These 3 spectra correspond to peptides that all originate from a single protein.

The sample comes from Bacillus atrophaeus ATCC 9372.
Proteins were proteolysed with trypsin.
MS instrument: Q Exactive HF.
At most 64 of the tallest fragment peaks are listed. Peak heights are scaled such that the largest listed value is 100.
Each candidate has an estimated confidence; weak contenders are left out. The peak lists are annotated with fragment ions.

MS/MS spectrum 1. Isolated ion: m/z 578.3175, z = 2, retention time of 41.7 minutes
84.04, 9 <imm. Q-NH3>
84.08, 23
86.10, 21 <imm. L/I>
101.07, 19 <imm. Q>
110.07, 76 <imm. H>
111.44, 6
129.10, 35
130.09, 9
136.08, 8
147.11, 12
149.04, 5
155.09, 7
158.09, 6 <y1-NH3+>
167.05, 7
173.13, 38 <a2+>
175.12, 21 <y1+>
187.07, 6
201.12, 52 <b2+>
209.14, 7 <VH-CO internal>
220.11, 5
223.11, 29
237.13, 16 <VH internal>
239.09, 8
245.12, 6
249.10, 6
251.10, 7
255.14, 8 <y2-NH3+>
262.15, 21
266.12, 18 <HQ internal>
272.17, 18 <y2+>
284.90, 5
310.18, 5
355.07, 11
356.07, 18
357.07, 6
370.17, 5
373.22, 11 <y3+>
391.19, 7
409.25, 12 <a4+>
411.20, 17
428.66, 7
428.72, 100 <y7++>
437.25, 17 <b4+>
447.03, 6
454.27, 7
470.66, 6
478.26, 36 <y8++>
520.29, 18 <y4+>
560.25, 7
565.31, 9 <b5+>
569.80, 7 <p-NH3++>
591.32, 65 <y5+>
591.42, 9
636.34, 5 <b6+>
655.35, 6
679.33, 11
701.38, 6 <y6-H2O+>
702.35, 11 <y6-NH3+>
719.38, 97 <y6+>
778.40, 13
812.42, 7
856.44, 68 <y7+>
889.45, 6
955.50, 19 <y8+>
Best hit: SLVHQAFTPR (confidence 99%)

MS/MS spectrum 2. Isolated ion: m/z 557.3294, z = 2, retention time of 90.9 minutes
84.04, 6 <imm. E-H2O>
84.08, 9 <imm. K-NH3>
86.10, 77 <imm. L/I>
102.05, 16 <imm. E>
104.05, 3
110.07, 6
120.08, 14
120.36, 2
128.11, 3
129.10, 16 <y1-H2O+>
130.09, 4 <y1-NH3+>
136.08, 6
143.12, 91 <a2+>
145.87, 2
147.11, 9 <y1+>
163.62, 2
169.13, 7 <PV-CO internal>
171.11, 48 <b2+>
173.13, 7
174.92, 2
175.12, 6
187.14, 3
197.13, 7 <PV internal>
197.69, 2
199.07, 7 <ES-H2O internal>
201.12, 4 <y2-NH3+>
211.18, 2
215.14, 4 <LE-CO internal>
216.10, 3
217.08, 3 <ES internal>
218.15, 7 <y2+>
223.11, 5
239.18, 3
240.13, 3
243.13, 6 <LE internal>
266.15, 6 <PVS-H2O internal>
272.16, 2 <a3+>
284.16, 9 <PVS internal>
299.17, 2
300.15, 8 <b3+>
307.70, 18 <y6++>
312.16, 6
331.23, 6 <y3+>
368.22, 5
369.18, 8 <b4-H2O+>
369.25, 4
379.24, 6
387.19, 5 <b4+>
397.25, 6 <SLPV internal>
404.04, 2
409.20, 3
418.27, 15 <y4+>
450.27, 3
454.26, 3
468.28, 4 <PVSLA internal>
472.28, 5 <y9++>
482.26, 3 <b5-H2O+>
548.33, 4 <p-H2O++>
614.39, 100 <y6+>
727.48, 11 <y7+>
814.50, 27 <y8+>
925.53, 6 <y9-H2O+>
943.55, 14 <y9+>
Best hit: GLESLPVSLAK (confidence 99%)

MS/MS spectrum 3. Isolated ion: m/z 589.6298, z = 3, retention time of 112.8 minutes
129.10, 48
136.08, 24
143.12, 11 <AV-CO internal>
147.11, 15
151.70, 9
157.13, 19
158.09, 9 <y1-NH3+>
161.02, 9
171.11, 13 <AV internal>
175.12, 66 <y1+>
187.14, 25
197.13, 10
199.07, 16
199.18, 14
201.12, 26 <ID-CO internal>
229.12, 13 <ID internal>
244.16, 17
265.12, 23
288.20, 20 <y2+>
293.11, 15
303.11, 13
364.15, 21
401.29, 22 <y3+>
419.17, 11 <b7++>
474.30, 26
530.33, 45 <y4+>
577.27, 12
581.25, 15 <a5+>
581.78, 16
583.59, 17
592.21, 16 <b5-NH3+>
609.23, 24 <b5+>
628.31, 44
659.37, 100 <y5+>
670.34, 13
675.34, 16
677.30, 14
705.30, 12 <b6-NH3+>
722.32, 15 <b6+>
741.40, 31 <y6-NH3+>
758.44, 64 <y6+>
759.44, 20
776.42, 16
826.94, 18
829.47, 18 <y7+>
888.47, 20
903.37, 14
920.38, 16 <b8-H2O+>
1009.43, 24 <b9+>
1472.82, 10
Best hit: QHPDMIDTAVEELLR (confidence 99%)

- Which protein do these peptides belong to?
  Cytochrome P450 of bacillaene metabolism (BATR1942_06420, A0ABN3ZBQ5).

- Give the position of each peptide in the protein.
  SLVHQAFTPR (104-113), QHPDMIDTAVEELLR (269-283), GLESLPVSLAK (395-405).

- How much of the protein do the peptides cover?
  They cover 9% of the protein, 36 of its 413 residues.